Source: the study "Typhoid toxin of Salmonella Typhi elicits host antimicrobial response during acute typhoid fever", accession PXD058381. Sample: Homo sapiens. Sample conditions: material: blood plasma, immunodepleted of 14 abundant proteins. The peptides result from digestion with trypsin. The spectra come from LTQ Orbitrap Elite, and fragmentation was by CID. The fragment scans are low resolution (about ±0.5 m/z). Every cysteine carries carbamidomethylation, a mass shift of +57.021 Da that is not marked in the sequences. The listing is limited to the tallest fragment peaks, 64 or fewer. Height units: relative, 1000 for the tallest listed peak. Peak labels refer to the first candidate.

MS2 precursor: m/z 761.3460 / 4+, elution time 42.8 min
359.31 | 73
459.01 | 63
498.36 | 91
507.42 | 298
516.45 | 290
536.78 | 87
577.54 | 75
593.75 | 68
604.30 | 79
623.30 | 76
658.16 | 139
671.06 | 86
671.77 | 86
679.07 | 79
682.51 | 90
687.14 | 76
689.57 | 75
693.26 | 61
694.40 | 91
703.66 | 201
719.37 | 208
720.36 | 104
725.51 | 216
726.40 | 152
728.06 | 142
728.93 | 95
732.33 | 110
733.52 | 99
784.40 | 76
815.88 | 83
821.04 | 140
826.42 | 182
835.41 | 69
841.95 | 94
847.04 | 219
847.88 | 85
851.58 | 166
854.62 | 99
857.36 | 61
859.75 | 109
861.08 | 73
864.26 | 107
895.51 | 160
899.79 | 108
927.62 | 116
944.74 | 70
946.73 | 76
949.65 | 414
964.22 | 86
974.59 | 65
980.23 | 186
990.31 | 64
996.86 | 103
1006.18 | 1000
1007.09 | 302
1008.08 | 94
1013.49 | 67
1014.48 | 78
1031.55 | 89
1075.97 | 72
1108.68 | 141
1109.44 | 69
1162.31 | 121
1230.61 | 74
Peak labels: 1006.18 b18^2, 949.65 b17^2, 516.45 y10^2, 725.51 b14-H2O^2, 719.37 y7, 703.66 b19^3, 826.42 b8, 1108.68 y20^2, 1162.31 b21^2, 927.62 b26^3, 859.75 y24^3, 720.36 y7 isotope, 682.51 b6, 1031.55 y10, 604.30 y6, 1014.48 y10-NH3, 359.31 y3, 1013.49 y10-H2O
First choice: HLSQDTGSPSGM(+15.99)RPWEDLPSQDTGSPSR selected as M+1, low
Neutral mass: 3041.355 Da (M+1 peak)